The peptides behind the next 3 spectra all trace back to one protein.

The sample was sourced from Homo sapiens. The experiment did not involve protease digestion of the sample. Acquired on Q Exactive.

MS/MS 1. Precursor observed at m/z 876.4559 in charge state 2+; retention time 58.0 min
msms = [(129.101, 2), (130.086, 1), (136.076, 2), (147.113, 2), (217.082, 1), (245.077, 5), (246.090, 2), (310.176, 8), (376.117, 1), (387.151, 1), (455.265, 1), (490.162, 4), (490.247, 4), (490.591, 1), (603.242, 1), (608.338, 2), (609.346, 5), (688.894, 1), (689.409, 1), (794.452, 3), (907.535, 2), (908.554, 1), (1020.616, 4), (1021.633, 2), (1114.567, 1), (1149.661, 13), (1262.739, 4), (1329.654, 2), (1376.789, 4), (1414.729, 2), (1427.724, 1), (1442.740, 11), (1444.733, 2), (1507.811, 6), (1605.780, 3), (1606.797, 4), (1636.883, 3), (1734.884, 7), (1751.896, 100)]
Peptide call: DEMNIEIIRNTLYK
Conf.: secure, 99%
Interpreted peaks: 129.101 y1-H2O, 130.086 y1-NH3, 136.076 imm(Y), 147.113 y1, 217.082 a2, 245.077 b2, 310.176 y2, 376.117 b3, 490.162 b4, 603.242 b5, 688.894 y11++, 794.452 y6, 907.535 y7, 1020.616 y8, 1114.567 b9, 1149.661 y9, 1262.739 y10, 1329.654 b11, 1376.789 y11, 1414.729 a12, 1442.740 b12, 1507.811 y12, 1605.780 b13, 1606.797 b13 isotope, 1636.883 y13, 1751.896 precursor

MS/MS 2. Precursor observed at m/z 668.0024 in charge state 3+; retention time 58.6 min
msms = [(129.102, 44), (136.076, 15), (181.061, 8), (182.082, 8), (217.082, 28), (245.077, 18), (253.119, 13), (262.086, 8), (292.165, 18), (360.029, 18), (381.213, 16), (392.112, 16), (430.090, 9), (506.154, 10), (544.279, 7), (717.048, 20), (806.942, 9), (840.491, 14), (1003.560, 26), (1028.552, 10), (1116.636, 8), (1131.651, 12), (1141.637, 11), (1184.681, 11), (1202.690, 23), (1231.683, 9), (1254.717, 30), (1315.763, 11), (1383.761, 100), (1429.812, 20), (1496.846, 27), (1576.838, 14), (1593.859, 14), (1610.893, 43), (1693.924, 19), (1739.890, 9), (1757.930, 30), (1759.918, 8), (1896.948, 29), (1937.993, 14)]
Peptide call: DEM[Oxidation]NIEIIRNTLYKAY
Conf.: secure, 99%
Interpreted peaks: 136.076 imm(Y), 182.082 y1, 217.082 a2, 245.077 b2, 253.119 y2, 262.086 internal-M[Oxidation]N, 292.165 internal-YK, 381.213 y3, 392.112 b3, 506.154 b4, 544.279 y4, 1028.552 y8, 1141.637 y9, 1254.717 y10, 1383.761 y11, 1496.846 y12, 1593.859 y13-NH3, 1610.893 y13, 1693.924 y14-CH4SO, 1757.930 y14

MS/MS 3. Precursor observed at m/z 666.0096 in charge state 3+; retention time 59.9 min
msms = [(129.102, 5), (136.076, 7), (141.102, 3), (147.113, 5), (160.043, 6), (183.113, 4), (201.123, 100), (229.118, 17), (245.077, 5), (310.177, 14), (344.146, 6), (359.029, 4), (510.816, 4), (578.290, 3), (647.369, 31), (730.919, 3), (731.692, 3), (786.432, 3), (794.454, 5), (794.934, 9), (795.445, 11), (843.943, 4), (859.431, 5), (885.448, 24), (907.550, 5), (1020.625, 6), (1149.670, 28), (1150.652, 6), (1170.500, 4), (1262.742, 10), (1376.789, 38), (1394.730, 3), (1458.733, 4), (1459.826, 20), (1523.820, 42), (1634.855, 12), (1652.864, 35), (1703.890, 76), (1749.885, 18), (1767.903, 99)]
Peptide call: DLDEM[Oxidation]NIEIIRNTLYK
Conf.: secure, 99%
Interpreted peaks: 129.102 y1-H2O, 136.076 imm(Y), 147.113 y1, 201.123 a2, 229.118 b2, 245.077 internal-DE, 310.177 y2, 344.146 b3, 510.816 y8++, 794.454 y6, 907.550 y7, 1020.625 y8, 1149.670 y9, 1262.742 y10, 1376.789 y11, 1459.826 y12-CH4SO, 1523.820 y12, 1634.855 y13-H2O, 1652.864 y13, 1703.890 y14-CH4SO, 1749.885 y14-H2O, 1767.903 y14

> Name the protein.
V-type proton ATPase subunit d 1 (ATP6V0D1, P61421).

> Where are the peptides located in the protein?
DLDEMNIEIIRNTLYK (172-187), DEMNIEIIRNTLYK (174-187), DEMNIEIIRNTLYKAY (174-189).

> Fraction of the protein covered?
covered=18; length=351 residues; coverage=5%